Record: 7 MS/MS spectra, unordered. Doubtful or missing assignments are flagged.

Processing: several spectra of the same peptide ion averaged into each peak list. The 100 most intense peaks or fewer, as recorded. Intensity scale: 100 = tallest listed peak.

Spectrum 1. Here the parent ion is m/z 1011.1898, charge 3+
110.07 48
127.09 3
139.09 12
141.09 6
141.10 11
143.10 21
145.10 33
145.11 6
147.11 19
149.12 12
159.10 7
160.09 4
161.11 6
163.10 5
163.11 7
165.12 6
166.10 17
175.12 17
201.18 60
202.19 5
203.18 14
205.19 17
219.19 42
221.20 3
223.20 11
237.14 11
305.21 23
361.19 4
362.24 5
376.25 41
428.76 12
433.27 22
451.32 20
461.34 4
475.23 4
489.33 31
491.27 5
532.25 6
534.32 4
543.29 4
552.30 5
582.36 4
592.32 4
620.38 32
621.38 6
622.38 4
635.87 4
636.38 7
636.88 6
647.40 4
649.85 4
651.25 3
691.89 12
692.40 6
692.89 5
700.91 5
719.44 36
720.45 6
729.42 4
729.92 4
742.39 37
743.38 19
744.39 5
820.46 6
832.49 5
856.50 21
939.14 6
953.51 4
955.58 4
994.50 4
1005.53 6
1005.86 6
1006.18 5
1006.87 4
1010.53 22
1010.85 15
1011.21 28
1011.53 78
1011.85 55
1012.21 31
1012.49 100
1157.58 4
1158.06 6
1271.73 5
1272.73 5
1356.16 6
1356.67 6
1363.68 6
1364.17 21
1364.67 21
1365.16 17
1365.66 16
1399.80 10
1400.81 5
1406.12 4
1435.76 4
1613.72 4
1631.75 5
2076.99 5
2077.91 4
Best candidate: [iTRAQ8plex]-ALMVHVGGDN[Deamidated]MSDQPK[iTRAQ8plex]PLGGGGER
Estimated confidence: almost certain
Lower-ranked matches: none close
PTMs: an iTRAQ 8-plex tag on the N-terminus, deamidation on N10 and an iTRAQ 8-plex tag on K16
Share of listed intensity explained: 32%
Labelled peaks: 110.07: Imm-H, 376.25: b(1), 742.39: y(8), 719.44: b(4), 620.38: b(3), 489.33: b(2), 305.21: intact tag, 856.50: b(5), 743.38: y(8) 13C, 175.12: y(1), 691.89: y(11)-NH3++, 428.76: b(5)++, 1399.80: y(11), 636.38: y(10)++, 532.25: y(6), 1005.86: prec-NH3+++ 13C, 1005.53: prec-NH3+++, 621.38: b(3) 13C, 636.88: y(10)++ 13C, 692.40: y(11)-NH3++ 13C, 720.45: b(4) 13C, 1272.73: y(10) 13C, 1271.73: y(10), 744.39: y(8) 13C2, 1006.18: prec-NH3+++ 13C2, 2076.99: y(18), 692.89: y(11)-NH3++ 13C2, 1400.81: y(11) 13C, 622.38: b(3) 13C2, 475.23: y(5), 461.34: a(2), 955.58: b(6), 361.19: y(3)

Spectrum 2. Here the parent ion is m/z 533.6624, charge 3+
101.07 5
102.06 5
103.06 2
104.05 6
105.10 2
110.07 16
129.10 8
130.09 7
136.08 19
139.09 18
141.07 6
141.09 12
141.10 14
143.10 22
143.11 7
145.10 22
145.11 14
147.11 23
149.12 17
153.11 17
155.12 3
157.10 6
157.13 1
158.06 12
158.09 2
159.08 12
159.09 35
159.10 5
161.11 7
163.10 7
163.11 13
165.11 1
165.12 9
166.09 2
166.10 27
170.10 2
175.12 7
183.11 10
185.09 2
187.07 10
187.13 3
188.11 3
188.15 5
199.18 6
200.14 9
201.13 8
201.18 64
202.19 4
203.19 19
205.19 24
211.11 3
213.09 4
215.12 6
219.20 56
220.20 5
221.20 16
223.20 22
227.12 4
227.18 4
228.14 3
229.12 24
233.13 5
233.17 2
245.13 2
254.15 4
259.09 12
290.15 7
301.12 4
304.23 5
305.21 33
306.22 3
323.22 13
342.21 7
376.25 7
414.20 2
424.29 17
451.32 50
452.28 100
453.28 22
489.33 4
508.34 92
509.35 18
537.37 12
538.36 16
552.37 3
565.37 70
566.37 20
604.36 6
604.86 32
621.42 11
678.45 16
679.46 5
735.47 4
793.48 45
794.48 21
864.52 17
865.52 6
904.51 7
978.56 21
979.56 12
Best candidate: [iTRAQ8plex]-FLLDANLGK[iTRAQ8plex]
Estimated confidence: almost certain
Lower-ranked matches: none close
PTMs: an iTRAQ 8-plex tag on the N-terminus and an iTRAQ 8-plex tag on K9
Share of listed intensity explained: 43%
Labelled peaks: 452.28: b(1), 508.34: y(2), 565.37: b(2), 451.32: y(1), 793.48: b(4), 305.21: intact tag, 453.28: b(1) 13C, 978.56: b(6), 794.48: b(4) 13C, 566.37: b(2) 13C, 509.35: y(2) 13C, 424.29: a(1), 864.52: b(5), 678.45: b(3), 537.37: a(2), 979.56: b(6) 13C, 621.42: y(3), 342.21: int LLD, 904.51: y(6)-NH3, 865.52: b(5) 13C, 679.46: b(3) 13C, 735.47: y(4), 301.12: int DAN, 306.22: intact tag 13C, 414.20: int LDAN

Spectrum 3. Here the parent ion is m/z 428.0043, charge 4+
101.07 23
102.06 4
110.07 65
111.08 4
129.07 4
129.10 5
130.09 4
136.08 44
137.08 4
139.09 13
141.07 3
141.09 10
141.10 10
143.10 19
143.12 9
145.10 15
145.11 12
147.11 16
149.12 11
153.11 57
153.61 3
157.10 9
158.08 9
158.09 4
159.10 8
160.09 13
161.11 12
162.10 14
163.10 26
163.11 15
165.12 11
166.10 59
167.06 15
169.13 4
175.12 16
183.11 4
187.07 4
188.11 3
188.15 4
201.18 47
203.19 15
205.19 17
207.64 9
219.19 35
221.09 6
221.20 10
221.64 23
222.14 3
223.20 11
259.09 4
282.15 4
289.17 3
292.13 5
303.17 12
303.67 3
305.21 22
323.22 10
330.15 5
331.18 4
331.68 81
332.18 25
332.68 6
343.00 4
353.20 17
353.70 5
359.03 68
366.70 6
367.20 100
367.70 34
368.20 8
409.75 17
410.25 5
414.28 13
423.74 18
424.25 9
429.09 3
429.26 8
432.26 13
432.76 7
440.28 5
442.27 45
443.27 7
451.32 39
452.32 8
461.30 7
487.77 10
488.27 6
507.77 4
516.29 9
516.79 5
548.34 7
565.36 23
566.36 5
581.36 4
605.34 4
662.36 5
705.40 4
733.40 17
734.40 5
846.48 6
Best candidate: [iTRAQ8plex]-HYGALQGLNK[iTRAQ8plex]
Estimated confidence: almost certain
Lower-ranked matches: none close
PTMs: an iTRAQ 8-plex tag on the N-terminus and an iTRAQ 8-plex tag on K10
Share of listed intensity explained: 48%
Labelled peaks: 367.20: b(4)++, 331.68: b(3)++, 110.07: Imm-H, 442.27: b(1), 136.08: Imm-Y, 451.32: y(1), 367.70: b(4)++ 13C, 332.18: b(3)++ 13C, 101.07: Imm-Q, 221.64: b(1)++, 565.36: y(2), 305.21: intact tag, 423.74: b(5)++, 733.40: b(4), 414.28: a(1), 303.17: b(2)++, 487.77: b(6)++, 516.29: b(7)++, 424.25: b(5)++ 13C, 368.20: b(4)++ 13C2, 452.32: y(1) 13C, 443.27: b(1) 13C, 548.34: y(2)-NH3, 488.27: b(6)++ 13C, 846.48: b(5), 332.68: b(3)++ 13C2, 566.36: y(2) 13C, 662.36: b(3), 516.79: b(7)++ 13C, 292.13: int YGA, 734.40: b(4) 13C, 705.40: a(4), 605.34: b(2), 111.08: Imm-H 13C, 507.77: b(7)-NH3++, 137.08: Imm-Y 13C, 303.67: b(2)++ 13C, 222.14: b(1)++ 13C

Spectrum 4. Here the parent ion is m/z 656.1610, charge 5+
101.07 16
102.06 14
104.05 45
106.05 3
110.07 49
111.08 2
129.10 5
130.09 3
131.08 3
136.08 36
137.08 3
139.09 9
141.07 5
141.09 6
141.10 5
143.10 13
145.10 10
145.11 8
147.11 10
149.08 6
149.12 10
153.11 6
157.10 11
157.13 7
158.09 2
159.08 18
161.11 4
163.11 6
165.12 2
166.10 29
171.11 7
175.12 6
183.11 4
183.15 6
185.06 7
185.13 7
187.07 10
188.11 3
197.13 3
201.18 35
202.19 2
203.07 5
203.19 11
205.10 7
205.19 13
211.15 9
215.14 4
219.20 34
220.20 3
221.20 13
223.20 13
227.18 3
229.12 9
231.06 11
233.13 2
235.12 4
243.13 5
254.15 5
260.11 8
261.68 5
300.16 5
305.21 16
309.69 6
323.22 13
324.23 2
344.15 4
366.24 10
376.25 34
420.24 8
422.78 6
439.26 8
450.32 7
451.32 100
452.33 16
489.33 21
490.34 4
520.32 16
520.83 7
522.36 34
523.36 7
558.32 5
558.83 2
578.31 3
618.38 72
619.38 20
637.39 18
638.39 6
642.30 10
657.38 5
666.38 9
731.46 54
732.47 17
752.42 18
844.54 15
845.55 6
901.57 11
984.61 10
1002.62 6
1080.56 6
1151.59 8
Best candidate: [iTRAQ8plex]-AIELLGTMQGGYNIHPLIDALDDAK[iTRAQ8plex]
Estimated confidence: highly likely
Lower-ranked matches: none close
PTMs: an iTRAQ 8-plex tag on the N-terminus and an iTRAQ 8-plex tag on K25
Share of listed intensity explained: 65%
Labelled peaks: 451.32: y(1), 618.38: b(3), 731.46: b(4), 110.07: Imm-H, 104.05: Imm-M, 136.08: Imm-Y, 376.25: b(1), 522.36: y(2), 489.33: b(2), 619.38: b(3) 13C, 752.42: y(4), 159.08: int GT, 637.39: y(3), 732.47: b(4) 13C, 305.21: intact tag, 101.07: Imm-Q, 452.33: y(1) 13C, 844.54: b(5), 102.06: Imm-E, 231.06: int DD, 901.57: b(6), 984.61: b(7)-H2O, 187.07: int DA, 229.12: int ID, 211.15: int PL, 260.11: int MQ, 439.26: int PLID, 157.13: int AL-CO, 523.36: y(2) 13C, 171.11: int LG, 185.13: int AL, 183.15: int PL-CO, 638.39: y(3) 13C, 845.55: b(5) 13C, 1002.62: b(7), 141.07: int GT-H2O, 203.07: int DD-CO, 300.16: int IDA, 261.68: y(2)++, 243.13: int IE, 490.34: b(2) 13C, 215.14: int IE-CO, 344.15: int LDD, 235.12: int HP, 131.08: int GT-CO, 227.18: int LL, 137.08: Imm-Y 13C, 324.23: int PLI, 111.08: Imm-H 13C

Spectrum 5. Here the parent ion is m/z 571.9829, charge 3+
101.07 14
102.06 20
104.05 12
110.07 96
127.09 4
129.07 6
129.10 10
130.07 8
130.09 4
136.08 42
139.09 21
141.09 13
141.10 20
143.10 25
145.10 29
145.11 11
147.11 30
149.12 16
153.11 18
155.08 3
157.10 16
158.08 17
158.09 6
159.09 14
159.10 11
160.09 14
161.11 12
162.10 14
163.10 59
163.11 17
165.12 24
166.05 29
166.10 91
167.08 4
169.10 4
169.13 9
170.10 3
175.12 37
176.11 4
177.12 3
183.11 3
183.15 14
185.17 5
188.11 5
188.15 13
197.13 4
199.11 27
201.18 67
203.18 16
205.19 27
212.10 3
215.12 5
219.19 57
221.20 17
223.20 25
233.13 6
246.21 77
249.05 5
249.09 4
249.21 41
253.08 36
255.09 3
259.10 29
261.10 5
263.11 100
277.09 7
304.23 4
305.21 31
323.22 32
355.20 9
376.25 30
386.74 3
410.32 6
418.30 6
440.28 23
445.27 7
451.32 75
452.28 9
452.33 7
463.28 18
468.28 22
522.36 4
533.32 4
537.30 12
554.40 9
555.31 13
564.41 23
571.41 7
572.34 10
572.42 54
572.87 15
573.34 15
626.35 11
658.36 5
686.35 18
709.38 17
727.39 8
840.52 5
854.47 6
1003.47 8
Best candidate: [iTRAQ8plex]-ASYTM[Oxidation]EFLK[iTRAQ8plex]
Estimated confidence: highly likely
Lower-ranked matches: none close
PTMs: an iTRAQ 8-plex tag on the N-terminus, oxidation on M5 and an iTRAQ 8-plex tag on K9
Share of listed intensity explained: 16%
Labelled peaks: 451.32: y(1), 136.08: Imm-Y, 305.21: intact tag, 376.25: b(1), 564.41: y(2), 102.06: Imm-E, 463.28: b(2), 709.38: b(4)-H2O, 104.05: Imm-M, 626.35: b(3), 727.39: b(4), 1003.47: b(6), 445.27: b(2)-H2O, 452.33: y(1) 13C, 840.52: y(4)

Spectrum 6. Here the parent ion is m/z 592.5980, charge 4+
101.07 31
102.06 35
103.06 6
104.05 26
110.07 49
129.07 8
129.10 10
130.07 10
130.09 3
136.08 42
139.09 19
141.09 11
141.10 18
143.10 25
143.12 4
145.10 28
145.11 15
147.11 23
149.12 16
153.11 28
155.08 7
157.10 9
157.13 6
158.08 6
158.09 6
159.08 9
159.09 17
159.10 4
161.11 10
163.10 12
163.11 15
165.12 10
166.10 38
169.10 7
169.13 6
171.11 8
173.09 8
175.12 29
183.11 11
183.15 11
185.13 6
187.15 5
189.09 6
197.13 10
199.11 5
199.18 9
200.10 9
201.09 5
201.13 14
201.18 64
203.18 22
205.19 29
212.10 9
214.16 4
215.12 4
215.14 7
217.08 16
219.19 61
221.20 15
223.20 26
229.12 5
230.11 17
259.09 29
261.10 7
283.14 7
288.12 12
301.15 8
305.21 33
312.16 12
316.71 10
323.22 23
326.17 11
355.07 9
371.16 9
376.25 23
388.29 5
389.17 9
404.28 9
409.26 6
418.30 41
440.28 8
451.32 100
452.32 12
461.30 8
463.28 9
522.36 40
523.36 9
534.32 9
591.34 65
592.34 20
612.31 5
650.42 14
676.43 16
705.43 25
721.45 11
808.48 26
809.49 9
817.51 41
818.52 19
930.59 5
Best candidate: [iTRAQ8plex]-ASAGLIISEATQISAQAK[iTRAQ8plex]
Estimated confidence: almost certain
Lower-ranked matches: none close
PTMs: an iTRAQ 8-plex tag on the N-terminus and an iTRAQ 8-plex tag on K18
Share of listed intensity explained: 25%
Labelled peaks: 451.32: y(1), 817.51: b(6), 522.36: y(2), 102.06: Imm-E, 305.21: intact tag, 101.07: Imm-Q, 808.48: y(5), 376.25: b(1), 818.52: b(6) 13C, 650.42: y(3), 452.32: y(1) 13C, 721.45: y(4), 523.36: y(2) 13C, 809.49: y(5) 13C, 534.32: b(3), 463.28: b(2), 930.59: b(7)

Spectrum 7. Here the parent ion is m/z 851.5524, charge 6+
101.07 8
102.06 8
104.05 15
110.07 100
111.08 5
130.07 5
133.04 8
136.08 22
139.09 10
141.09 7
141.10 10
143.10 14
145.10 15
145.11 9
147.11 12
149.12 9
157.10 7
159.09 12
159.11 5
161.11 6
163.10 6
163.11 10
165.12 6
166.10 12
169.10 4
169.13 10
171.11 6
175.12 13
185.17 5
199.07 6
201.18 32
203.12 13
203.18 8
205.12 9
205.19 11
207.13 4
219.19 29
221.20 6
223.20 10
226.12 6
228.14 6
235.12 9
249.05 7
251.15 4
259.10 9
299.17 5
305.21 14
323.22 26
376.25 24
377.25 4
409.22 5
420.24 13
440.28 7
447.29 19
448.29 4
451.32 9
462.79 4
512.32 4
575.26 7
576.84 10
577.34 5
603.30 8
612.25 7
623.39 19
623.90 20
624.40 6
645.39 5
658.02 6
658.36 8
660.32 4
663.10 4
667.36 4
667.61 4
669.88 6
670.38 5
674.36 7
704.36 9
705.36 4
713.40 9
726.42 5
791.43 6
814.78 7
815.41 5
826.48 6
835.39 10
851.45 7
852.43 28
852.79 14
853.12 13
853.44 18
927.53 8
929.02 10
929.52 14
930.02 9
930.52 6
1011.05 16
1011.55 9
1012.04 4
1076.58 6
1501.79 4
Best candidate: [iTRAQ8plex]-FRESVVEWLMTNHPHDC[Carbamidomethyl]PVC[Carbamidomethyl]EEGGNC[Carbamidomethyl]HLQDMTVMTGHSFR
Estimated confidence: about even
Lower-ranked matches: none close
Labelled peaks: 110.07: Imm-H, 104.05: Imm-M, 305.21: intact tag, 175.12: y(1), 159.09: Imm-W, 835.39: y(7), 704.36: y(6), 603.30: y(5), 102.06: Imm-E, 101.07: Imm-Q, 133.04: Imm-C(cam), 575.26: y(10)-NH3++, 791.43: b(10)++, 111.08: Imm-H 13C, 409.22: y(3), 705.36: y(6) 13C

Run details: The sample is from Escherichia coli. The spectra were recorded with HCD fragmentation.